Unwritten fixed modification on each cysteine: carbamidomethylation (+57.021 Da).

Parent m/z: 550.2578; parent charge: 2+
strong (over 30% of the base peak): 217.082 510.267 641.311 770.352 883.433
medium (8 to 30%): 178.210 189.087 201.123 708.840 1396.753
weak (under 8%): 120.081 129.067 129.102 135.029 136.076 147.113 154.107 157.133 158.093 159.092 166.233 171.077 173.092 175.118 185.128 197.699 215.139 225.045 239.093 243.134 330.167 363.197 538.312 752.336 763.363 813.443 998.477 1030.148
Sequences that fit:
#1 TDIEMFTSR (99%)
Modifications: none; Chemical formula: C46H74N12O17S; Monoisotopic mass: 1098.5016 Da; Precursor mass error: -0.5 ppm; Matched intensity: 71%; Backbone bonds with an ion: 7 of 8; Species: Spodoptera frugiperda; Order taken from the database: T7-S8
Annotation: y6 770.352, y5 641.311, y7 883.433, b2 217.082, y4 510.267, a2 189.087, IE internal 243.134, y6-18 752.336, IE-28 internal 215.139, y8 998.477, F immonium 120.081, y1 175.118, b3 330.167, y3 363.197, y1-17 158.093

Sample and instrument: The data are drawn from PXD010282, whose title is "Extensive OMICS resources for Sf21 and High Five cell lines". Species listed for the study: Spodoptera frugiperda and Trichoplusia ni. Proteins were subjected to digestion with trypsin. Charge deconvolution was applied to those fragments whose charge was readable.